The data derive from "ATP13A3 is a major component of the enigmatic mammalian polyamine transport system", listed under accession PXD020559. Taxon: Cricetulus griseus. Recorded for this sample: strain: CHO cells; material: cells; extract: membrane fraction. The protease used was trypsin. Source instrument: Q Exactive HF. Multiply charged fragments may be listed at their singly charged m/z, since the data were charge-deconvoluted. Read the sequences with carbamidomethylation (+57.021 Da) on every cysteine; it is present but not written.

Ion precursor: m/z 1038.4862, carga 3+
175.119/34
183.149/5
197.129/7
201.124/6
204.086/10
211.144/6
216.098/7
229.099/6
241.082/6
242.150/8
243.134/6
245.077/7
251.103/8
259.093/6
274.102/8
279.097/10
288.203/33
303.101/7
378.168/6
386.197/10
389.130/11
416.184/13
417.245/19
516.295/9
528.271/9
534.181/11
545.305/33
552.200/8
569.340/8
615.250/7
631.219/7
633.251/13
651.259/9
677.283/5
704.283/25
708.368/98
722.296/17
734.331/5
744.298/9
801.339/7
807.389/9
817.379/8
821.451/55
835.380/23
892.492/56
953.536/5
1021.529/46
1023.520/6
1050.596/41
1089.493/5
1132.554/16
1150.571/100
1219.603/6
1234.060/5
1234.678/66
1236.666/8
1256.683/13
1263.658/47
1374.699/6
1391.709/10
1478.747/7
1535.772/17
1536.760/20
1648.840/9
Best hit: TGDDYVAIGADEEELGSQIEEAIYQEIR 99%
Modifications: none
Elemental formula: C133H205N33O53
Monoisotopic mass: 3112.4360 Da
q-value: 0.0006
Observed mass: 3112.437 Da
Peak labels: y1 175.119, int(SQ) 216.098, int(EE-H2O) 241.082, int(QI) 242.150, int(EL) 243.134, int(DE) 245.077, int(DY-CO) 251.103, int(EE) 259.093, b3 274.102, int(DY) 279.097, y2 288.203, int(DYV) 378.168, b4 389.130, y3 417.245, y4-NH3 528.271, b5-H2O 534.181, y4 545.305, b5 552.200, b6-H2O 633.251, b6 651.259, b7-H2O 704.283, y5 708.368, b7 722.296, a8 807.389, b8-H2O 817.379, y6 821.451, b8 835.380, y7 892.492, y8 1021.529, y9-H2O 1132.554, y9 1150.571, y10 1263.658, y11-NH3 1374.699, y11 1391.709, y12 1478.747, y13 1535.772, y14 1648.840